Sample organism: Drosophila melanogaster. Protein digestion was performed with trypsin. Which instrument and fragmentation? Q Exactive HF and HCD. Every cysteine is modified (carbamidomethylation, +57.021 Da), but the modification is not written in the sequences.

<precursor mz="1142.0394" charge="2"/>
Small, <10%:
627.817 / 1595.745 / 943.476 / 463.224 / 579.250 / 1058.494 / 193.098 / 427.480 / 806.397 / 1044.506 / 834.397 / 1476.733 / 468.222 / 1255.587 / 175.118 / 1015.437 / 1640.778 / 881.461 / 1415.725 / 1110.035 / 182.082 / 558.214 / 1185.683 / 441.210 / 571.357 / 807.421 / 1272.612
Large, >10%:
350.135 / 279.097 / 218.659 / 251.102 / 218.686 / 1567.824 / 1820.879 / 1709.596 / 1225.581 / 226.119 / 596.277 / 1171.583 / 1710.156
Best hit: DYALPQGNAQPLHDITFGYY - strong
Error: -0.1 ppm
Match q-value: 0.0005
From protein: RH40749p (Cpr97Ea, Q6NR62)
Assigned peaks: y1+ 182.082, int PQ 226.119, a2+ 251.102, b2+ 279.097, b3+ 350.135, b4+ 463.224, int PQGNA 468.222, int PQGNAQ 596.277, y8+ 1015.437, b10+ 1058.494, y10+ 1225.581, y14+ 1595.745, y16+ 1820.879